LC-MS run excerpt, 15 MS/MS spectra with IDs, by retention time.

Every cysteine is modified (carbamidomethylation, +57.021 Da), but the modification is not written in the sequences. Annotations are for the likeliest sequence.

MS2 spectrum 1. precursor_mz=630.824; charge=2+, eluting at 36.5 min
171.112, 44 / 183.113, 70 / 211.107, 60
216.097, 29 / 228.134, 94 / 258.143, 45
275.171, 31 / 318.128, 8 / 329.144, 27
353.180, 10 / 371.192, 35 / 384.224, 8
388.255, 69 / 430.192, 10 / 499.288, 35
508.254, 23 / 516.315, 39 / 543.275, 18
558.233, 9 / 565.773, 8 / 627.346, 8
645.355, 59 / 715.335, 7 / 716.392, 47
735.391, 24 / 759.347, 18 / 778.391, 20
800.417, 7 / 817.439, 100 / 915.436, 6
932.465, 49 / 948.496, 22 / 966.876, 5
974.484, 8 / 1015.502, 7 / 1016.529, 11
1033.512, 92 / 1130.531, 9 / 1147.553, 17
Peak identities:
- 211.107: b2-NH3
- 216.097: internal-NT
- 228.134: b2
- 258.143: y2-NH3
- 275.171: y2
- 318.128: internal-TDT
- 329.144: internal-AEQ
- 353.180: internal-EQL-H2O
- 371.192: internal-EQL
- 388.255: y3
- 430.192: internal-TAEQ
- 499.288: y4-NH3
- 508.254: y9-H2O²⁺
- 516.315: y4
- 565.773: y10-NH3²⁺
- 627.346: y5-H2O
- 645.355: y5
- 716.392: y6
- 800.417: y7-NH3
- 817.439: y7
- 915.436: y8-NH3
- 932.465: y8
- 1015.502: y9-H2O
- 1033.512: y9
- 1130.531: y10-NH3
- 1147.553: y10
Matches:
- LNTDTAEQLQK - confident
Calculated mass: 1259.6357 Da | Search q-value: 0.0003

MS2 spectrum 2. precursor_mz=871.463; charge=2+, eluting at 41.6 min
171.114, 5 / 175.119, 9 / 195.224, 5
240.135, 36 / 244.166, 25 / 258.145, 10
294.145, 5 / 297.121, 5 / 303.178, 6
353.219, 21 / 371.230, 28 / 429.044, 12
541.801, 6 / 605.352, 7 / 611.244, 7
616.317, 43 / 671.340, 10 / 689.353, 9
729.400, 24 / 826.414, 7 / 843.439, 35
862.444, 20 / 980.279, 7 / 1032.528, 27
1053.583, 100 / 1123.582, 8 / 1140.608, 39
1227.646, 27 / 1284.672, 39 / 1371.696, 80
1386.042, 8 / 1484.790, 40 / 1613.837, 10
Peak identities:
- 171.114: internal-LG
- 175.119: y1
- 240.135: b2-H2O
- 258.145: b2
- 303.178: y2
- 353.219: b3-H2O
- 371.230: b3
- 616.317: y5
- 671.340: b7-H2O
- 689.353: b7
- 729.400: y6
- 826.414: y7-NH3
- 843.439: y7
- 1053.583: y9
- 1123.582: y10-NH3
- 1140.608: y10
- 1227.646: y11
- 1284.672: y12
- 1371.696: y13
- 1484.790: y14
- 1613.837: y15
Matches:
- KEISGSSPINLGQQQR - confident
Calculated mass: 1740.9119 Da | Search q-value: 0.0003

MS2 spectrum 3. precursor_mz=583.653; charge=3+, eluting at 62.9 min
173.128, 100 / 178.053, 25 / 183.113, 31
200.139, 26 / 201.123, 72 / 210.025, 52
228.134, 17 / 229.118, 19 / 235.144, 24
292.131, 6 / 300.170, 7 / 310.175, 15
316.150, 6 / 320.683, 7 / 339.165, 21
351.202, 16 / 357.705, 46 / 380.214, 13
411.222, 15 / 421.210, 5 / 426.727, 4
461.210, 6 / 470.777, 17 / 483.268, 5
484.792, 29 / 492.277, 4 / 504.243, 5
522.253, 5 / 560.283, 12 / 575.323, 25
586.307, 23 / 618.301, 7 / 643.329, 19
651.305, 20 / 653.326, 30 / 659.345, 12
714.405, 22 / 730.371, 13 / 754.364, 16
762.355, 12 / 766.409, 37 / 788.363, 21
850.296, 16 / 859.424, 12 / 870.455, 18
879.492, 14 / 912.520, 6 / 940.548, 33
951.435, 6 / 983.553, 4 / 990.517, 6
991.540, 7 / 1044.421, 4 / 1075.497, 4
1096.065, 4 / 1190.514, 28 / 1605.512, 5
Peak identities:
- 411.222: y3
- 426.727: b7-H2O²⁺
- 483.268: b8-H2O²⁺
- 492.277: b8²⁺
- 522.253: y4-NH3
- 586.307: b4
- 643.329: b5
- 653.326: y5
- 766.409: y6
- 870.455: b7
- 879.492: y7
- 983.553: b8
- 990.517: y8-NH3
Matches:
- RKWDGVQILNQYTK - probable
Calculated mass: 1747.9370 Da | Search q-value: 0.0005

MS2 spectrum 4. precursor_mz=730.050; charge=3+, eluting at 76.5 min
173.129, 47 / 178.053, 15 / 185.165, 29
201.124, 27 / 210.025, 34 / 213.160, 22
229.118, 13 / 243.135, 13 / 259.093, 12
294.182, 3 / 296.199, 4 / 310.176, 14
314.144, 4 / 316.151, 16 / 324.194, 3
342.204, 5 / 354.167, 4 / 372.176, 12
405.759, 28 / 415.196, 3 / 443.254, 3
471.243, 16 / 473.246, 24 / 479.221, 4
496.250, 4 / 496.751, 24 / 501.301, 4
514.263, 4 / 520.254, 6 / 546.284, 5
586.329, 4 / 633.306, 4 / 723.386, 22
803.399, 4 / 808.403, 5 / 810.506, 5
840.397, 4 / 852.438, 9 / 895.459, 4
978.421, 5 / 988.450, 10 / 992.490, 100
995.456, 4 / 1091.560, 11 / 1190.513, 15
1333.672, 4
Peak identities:
- 173.129: internal-VT-CO
- 185.165: a2
- 201.124: internal-VT
- 213.160: b2
- 243.135: internal-LE
- 259.093: internal-EE
- 314.144: internal-AGNA
- 324.194: b3-H2O
- 342.204: b3
- 354.167: internal-LEE-H2O
- 372.176: internal-LEE
- 471.243: b4
- 473.246: y4
- 496.751: y9²⁺
- 520.254: internal-PGDHL
- 546.284: y10²⁺
- 586.329: y5
- 723.386: y6
- 992.490: y9
- 1091.560: y10
- 1333.672: y13
Matches:
- VLEEIVTAGNAVPGDHLPSNR - probable
Calculated mass: 2187.1284 Da | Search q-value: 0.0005

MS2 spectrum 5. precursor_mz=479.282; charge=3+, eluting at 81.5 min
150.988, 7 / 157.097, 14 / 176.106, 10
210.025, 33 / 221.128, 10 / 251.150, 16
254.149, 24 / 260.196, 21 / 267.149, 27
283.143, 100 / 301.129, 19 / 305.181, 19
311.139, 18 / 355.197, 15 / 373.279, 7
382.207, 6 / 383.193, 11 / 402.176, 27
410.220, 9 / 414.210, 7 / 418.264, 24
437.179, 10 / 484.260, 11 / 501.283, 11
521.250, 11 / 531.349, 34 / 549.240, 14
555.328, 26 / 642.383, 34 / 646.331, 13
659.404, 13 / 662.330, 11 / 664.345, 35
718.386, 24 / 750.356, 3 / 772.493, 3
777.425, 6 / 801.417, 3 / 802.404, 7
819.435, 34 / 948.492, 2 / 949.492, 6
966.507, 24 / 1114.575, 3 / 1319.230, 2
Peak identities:
- 260.196: y2
- 373.279: y3
- 437.179: internal-WSY
- 484.260: b4-NH3
- 501.283: b4
- 531.349: y5
- 642.383: y6-NH3
- 646.331: b5-H2O
- 659.404: y6
- 664.345: b5
- 772.493: y7
- 777.425: b6
Matches:
- KVWSYLQGTLLK - confident
Calculated mass: 1434.8235 Da | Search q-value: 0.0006

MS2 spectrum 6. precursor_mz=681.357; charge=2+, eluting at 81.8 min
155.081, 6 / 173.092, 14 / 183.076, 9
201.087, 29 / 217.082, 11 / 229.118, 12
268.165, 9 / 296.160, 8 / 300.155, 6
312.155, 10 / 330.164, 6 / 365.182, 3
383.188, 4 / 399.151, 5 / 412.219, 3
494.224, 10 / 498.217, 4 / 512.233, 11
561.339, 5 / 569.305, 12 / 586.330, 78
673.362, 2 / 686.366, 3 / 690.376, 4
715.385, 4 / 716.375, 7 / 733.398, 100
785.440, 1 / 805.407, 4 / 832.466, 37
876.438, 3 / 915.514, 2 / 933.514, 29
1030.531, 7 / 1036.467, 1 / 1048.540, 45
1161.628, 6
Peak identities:
- 173.092: a2
- 183.076: b2-H2O
- 201.087: b2
- 217.082: internal-DT
- 229.118: internal-ID
- 296.160: b3-H2O
- 300.155: internal-AID
- 312.155: internal-IDT-H2O
- 330.164: internal-IDT
- 412.219: internal-PSNI
- 512.233: b5-H2O
- 569.305: y5-NH3
- 586.330: y5
- 715.385: y6-H2O
- 716.375: y6-NH3
- 733.398: y6
- 832.466: y7
- 933.514: y8
- 1030.531: y9-H2O
- 1048.540: y9
- 1161.628: y10
Matches:
- EAIDTVFPSNIR - confident
Calculated mass: 1360.6987 Da | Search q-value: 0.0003

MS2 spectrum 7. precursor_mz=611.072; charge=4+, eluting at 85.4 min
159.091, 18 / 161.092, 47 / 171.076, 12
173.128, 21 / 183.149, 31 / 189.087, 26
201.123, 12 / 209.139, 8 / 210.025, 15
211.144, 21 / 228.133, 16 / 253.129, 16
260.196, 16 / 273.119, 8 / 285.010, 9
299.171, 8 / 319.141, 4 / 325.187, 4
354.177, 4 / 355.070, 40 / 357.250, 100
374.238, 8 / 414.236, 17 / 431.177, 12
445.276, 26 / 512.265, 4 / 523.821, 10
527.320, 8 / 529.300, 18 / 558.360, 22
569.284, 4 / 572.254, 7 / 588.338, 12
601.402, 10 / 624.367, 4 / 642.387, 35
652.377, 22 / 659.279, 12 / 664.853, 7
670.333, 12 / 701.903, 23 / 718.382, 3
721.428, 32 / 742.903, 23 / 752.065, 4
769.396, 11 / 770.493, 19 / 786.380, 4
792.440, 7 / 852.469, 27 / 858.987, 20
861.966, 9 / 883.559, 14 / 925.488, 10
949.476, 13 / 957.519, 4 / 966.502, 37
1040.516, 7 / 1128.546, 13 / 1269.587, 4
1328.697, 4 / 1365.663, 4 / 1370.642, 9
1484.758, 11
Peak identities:
- 161.092: a2
- 171.076: b2-H2O
- 189.087: b2
- 228.133: y4-NH3²⁺
- 260.196: y2
- 273.119: internal-TGN
- 319.141: internal-GNF
- 357.250: y3
- 414.236: internal-KIGD
- 512.265: y5-NH3
- 529.300: y5
- 624.367: y6-H2O
- 642.387: y6
- 664.853: y12²⁺
- 742.903: y14²⁺
- 792.440: y15²⁺
- 852.469: y16-NH3²⁺
- 883.559: y8
- 1328.697: y12
Matches:
- TSTGNFLHVGVDSNELKIGDPIK - probable
Calculated mass: 2440.2598 Da | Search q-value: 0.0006
Looks chimeric with: AALNMYIAQVK (2+), giving y3 374.238, y4 445.276, y5 558.360, y6 721.428, y8 966.502

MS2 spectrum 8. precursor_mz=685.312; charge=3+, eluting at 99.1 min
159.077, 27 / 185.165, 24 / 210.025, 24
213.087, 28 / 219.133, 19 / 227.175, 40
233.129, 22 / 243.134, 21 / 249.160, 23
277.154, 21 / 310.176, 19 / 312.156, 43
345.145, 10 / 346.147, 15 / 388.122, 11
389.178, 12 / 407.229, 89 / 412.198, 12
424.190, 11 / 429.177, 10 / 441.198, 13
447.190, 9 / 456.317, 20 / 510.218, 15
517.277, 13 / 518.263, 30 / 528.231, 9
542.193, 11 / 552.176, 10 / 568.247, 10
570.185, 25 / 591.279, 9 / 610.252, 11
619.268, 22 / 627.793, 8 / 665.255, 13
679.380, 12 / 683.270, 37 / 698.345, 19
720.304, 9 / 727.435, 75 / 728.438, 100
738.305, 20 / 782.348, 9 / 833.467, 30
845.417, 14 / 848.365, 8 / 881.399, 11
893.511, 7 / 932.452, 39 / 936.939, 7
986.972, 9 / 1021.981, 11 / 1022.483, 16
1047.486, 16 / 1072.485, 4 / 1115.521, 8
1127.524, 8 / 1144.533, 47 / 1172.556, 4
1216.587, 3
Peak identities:
- 310.176: y2
- 407.229: y3
- 424.190: internal-M(+15.99)YL
- 447.190: internal-PDSF
- 517.277: y4-H2O
- 518.263: y4-NH3
- 542.193: a5
- 552.176: b5-H2O
- 570.185: b5
- 610.252: internal-PDSFY
- 619.268: b6-CH4SO
- 627.793: y10-H2O²⁺
- 665.255: b6-H2O
- 683.270: b6
- 698.345: y5
- 738.305: internal-PDSFYQ
- 782.348: b7
- 845.417: y6
- 932.452: y7
- 1047.486: y8
- 1144.533: y9
Matches:
- DSGM(+15.99)YLVQPDSFYQPYK - confident
Calculated mass: 2052.9139 Da | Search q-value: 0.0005

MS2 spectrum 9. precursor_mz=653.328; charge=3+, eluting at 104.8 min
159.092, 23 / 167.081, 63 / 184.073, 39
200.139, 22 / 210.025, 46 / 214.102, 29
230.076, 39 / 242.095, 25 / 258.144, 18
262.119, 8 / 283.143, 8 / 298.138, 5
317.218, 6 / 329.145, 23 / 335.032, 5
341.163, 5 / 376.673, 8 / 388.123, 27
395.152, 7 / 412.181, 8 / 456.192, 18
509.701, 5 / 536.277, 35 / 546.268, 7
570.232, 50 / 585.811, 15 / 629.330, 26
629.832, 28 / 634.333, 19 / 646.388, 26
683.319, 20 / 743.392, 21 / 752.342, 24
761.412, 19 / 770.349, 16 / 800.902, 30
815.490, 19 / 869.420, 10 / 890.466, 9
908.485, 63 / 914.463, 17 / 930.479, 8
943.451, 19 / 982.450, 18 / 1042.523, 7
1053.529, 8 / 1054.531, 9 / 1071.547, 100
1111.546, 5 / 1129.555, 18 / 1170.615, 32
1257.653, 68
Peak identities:
- 230.076: internal-DN
- 242.095: b2-H2O
- 258.144: y2-H2O
- 329.145: internal-VDN
- 341.163: b3-H2O
- 456.192: b4-H2O
- 536.277: y8²⁺
- 570.232: b5-H2O
- 585.811: y9²⁺
- 629.330: y10²⁺
- 629.832: y10²⁺+i
- 646.388: y5
- 683.319: b6-H2O
- 761.412: y6
- 770.349: b7-H2O
- 869.420: b8-H2O
- 890.466: y7-H2O
- 908.485: y7
- 1053.529: y8-H2O
- 1054.531: y8-H2O+i
- 1071.547: y8
- 1170.615: y9
- 1257.653: y10
Matches:
- QMVDNISVYFDRLTEK - probable
Calculated mass: 1956.9615 Da | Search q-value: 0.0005

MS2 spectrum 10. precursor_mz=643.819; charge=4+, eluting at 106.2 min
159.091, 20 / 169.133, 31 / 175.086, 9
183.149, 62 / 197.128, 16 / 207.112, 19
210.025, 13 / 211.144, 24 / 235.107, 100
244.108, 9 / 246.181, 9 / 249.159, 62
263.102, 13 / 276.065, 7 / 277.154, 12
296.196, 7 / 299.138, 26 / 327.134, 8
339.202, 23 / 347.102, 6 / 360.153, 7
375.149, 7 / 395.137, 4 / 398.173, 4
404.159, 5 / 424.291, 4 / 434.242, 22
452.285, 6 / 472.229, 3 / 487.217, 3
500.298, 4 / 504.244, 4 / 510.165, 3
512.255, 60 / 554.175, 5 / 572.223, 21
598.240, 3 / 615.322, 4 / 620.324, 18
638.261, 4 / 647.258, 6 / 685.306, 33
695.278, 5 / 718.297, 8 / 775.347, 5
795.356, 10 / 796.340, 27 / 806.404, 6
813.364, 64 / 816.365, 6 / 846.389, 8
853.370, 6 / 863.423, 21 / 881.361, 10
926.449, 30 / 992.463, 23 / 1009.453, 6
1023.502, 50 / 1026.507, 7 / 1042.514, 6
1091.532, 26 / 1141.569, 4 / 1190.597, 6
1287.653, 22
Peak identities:
- 159.091: Imm-W
- 246.181: y2
- 249.159: a2
- 277.154: b2
- 296.196: internal-PVV
- 347.102: internal-ACD
- 375.149: internal-WGM
- 395.137: internal-YAC
- 398.173: internal-YYA
- 404.159: internal-CDK
- 424.291: internal-KPVV
- 434.242: y4
- 500.298: internal-KGWK
- 510.165: internal-YACD
- 620.324: y5
- 806.404: y6
- 846.389: y7-NH3
- 863.423: y7
- 992.463: y8
- 1091.532: y9
- 1190.597: y10
- 1287.653: y11
Matches:
- LYYACDKGWKPVVEGWWGMVK - confident
Calculated mass: 2571.2443 Da | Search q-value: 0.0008

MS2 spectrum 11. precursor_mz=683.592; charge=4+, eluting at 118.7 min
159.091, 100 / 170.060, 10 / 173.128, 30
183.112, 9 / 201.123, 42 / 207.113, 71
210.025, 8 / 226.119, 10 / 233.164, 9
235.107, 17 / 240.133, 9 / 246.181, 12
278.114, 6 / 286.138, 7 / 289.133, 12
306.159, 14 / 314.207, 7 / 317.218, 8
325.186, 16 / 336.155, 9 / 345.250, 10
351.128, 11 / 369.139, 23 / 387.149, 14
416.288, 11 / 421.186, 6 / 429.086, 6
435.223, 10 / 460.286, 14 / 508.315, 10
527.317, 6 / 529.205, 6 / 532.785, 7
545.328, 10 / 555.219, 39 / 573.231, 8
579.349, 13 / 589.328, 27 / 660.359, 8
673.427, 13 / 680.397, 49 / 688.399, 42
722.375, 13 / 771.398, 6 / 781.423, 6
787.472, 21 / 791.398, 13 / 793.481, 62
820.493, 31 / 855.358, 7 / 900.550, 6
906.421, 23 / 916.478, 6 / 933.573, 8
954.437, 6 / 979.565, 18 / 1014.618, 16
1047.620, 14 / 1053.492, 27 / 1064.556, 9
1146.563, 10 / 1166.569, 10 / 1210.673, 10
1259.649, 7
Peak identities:
- 159.091: Imm-W
- 207.113: a2
- 235.107: b2
- 286.138: internal-EVG
- 317.218: y3
- 416.288: y4
- 421.186: b3
- 527.317: y5-H2O
- 545.328: y5
- 673.427: y6
- 820.493: y7
- 933.573: y8
- 1047.620: y9
- 1210.673: y10
Matches:
- SFWFGPNNDKNDVYNIFKEVGIK - probable
Calculated mass: 2730.3442 Da | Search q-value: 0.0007
Looks chimeric with: SLLFDMAAEIEK (2+), giving b2 201.123, b3 314.207, y6 660.359, y7 791.398, y8 906.421, y9 1053.492, y10 1166.569

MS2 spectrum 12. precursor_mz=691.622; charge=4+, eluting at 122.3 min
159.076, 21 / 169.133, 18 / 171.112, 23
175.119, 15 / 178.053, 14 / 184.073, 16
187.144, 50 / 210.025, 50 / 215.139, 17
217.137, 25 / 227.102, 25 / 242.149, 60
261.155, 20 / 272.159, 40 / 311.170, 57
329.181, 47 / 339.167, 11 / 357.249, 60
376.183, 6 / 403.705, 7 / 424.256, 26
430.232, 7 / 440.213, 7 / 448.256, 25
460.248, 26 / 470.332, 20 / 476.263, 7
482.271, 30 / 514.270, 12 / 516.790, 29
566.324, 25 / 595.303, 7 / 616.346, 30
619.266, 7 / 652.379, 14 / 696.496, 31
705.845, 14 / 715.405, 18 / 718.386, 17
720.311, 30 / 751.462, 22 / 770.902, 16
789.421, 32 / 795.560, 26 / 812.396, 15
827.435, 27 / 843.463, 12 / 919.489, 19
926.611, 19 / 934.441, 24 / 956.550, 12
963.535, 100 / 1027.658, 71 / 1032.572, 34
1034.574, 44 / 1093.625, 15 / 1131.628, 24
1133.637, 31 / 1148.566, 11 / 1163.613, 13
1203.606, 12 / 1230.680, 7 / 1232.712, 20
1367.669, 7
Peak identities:
- 242.149: b2
- 261.155: y2
- 311.170: b3-H2O
- 329.181: b3
- 424.256: b4-H2O
- 616.346: y5
- 715.405: y6
- 843.463: y7
- 956.550: y8
- 1232.712: y10
Matches:
- LQSIPEINEQLEHLYLQVNQINK - probable
Calculated mass: 2762.4603 Da | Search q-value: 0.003
Looks chimeric with: GEGITMVLILPLK (2+), giving y3 357.249, y4 470.332, y6 696.496, y8 926.611, y9 1027.658

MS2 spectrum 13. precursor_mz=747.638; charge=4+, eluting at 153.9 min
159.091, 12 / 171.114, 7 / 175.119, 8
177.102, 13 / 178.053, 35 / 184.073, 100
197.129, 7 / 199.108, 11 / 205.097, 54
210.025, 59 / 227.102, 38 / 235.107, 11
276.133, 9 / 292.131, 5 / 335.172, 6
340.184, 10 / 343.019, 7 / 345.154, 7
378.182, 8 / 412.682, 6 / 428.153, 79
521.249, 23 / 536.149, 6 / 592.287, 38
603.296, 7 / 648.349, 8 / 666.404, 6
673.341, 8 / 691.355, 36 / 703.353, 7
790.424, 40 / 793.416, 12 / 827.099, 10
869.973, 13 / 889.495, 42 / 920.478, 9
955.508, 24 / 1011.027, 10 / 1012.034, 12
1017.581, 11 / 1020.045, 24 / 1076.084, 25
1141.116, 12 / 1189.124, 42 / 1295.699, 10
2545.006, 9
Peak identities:
- 159.091: Imm-W
- 171.114: internal-VA
- 175.119: y1
- 177.102: a2
- 199.108: internal-TP
- 205.097: b2
- 227.102: internal-PE
- 235.107: internal-SF
- 276.133: b3
- 340.184: internal-PEI
- 345.154: b4-H2O
- 521.249: y5
- 592.287: y6
- 648.349: y12²⁺
- 673.341: y7-H2O
- 691.355: y7
- 790.424: y8
- 889.495: y9
- 955.508: y17²⁺
- 1011.027: y18-NH3²⁺
- 1017.581: y10
- 1076.084: y19²⁺
- 1189.124: y21²⁺
- 1295.699: y12
Matches:
- FGASFTPEIQATWQKFMKVVVAAMGSR - confident
Calculated mass: 2986.5197 Da | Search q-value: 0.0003

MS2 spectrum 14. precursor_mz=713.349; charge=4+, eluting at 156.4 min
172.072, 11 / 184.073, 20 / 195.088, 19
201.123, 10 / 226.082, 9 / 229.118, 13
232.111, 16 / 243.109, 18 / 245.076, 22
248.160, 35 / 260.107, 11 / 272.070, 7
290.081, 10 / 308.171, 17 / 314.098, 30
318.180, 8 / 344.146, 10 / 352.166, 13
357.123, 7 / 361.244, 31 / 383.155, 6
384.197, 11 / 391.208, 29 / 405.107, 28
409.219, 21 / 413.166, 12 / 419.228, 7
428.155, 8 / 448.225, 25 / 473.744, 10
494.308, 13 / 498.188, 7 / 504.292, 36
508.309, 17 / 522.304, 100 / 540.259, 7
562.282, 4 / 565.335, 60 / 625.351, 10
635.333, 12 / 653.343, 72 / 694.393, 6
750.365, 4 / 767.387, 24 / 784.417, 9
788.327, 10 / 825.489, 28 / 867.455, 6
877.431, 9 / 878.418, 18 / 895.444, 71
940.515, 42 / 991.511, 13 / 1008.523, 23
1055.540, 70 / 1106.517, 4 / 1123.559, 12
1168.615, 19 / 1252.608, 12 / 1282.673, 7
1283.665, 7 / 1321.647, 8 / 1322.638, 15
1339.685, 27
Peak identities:
- 172.072: internal-GN
- 195.088: b2
- 201.123: internal-ID-CO
- 229.118: internal-ID
- 232.111: internal-CV-CO
- 243.109: internal-NQ
- 245.076: internal-DE
- 248.160: y2
- 260.107: internal-CV
- 272.070: internal-EC-H2O
- 290.081: internal-EC
- 308.171: b3
- 318.180: internal-LFG
- 344.146: internal-LDD
- 352.166: internal-FGF
- 361.244: y3
- 384.197: b7²⁺
- 391.208: b4-H2O
- 405.107: internal-DEC
- 409.219: b4
- 419.228: internal-GFLT
- 448.225: b8²⁺
- 494.308: a5
- 504.292: b5-H2O
- 508.309: y4
- 522.304: b5
- 562.282: b10²⁺
- 565.335: y5
- 625.351: a6
- 635.333: b6-H2O
- 653.343: b6
- 694.393: y6-H2O
- 750.365: b7-NH3
- 767.387: b7
- 825.489: y7
- 867.455: a8
- 877.431: b8-H2O
- 878.418: b8-NH3
- 895.444: b8
- 940.515: y8
- 991.511: b9-NH3
- 1008.523: b9
- 1055.540: y9
- 1123.559: b10
- 1168.615: y10
- 1252.608: b11
- 1282.673: y11
- 1283.665: y11+i
- 1339.685: y12
Matches:
- HGITIMNQIDECVGNLDDLFGFLTK - confident
Calculated mass: 2849.3728 Da | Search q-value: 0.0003

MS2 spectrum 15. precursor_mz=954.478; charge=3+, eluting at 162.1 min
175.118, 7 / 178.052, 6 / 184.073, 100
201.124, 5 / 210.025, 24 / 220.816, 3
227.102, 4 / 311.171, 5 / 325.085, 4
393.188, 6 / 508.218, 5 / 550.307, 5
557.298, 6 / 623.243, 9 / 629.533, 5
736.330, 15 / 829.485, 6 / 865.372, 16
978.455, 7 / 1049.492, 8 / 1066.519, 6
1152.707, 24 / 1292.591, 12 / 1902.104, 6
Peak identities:
- 175.118: y1
- 311.171: b3-H2O
- 393.188: y3
- 508.218: y4
- 557.298: b5
- 623.243: y5
- 736.330: y6
- 865.372: y7
- 978.455: y8
- 1049.492: y9
- 1292.591: y11
Matches:
- NTLVELLSELTQVENEAIELDDMSR - probable
Calculated mass: 2860.4012 Da | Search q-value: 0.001

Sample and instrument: The specimen is from Salmo salar. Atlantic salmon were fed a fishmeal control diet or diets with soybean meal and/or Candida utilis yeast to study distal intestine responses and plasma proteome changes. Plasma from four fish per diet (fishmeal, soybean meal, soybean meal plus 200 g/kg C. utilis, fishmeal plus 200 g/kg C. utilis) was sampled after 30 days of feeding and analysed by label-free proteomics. Conditions of this sample: material: blood plasma. Digest: trypsin. Spectrometer: Q Exactive.